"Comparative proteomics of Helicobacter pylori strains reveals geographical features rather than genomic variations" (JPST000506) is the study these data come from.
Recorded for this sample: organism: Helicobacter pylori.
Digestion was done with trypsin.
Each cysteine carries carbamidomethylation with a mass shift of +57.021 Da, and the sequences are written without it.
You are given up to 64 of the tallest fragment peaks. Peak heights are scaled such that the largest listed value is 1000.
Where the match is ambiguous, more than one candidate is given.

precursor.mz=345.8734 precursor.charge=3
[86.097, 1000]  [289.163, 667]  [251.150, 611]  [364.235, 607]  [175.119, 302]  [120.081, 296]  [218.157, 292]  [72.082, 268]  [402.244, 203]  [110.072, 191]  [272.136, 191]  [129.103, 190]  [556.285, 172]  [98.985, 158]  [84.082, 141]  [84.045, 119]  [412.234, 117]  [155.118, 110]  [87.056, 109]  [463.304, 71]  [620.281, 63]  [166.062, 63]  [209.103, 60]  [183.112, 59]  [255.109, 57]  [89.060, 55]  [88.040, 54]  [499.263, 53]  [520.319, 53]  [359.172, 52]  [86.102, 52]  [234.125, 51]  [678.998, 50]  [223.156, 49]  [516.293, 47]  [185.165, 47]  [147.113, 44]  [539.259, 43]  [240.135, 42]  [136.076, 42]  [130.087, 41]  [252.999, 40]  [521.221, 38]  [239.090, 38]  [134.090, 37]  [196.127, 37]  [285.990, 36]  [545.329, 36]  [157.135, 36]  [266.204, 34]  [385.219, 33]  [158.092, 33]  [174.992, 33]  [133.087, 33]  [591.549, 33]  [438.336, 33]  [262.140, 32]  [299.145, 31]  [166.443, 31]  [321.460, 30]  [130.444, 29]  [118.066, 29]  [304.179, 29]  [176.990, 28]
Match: LHLVGNINR - near certain
Modified residues: none; Elemental formula: C45H78N16O12; Calculated monoisotopic mass: 1034.5985 Da; Precursor mass error: -0.1 ppm; Bonds covered: 7 of 8; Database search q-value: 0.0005; Species: Helicobacter pylori; Precursor neutral mass: 1034.598 Da
Fragment assignments: 72.082 -> Imm-V | 86.097 -> Imm-L/I | 87.056 -> Imm-N | 110.072 -> Imm-H | 158.092 -> y1-NH3 | 175.119 -> y1 | 223.156 -> a2 | 251.150 -> b2 | 272.136 -> y2-NH3 | 289.163 -> y2 | 364.235 -> b3 | 385.219 -> y3-NH3 | 402.244 -> y3 | 463.304 -> b4 | 499.263 -> y4-NH3 | 516.293 -> y4 | 556.285 -> y5-NH3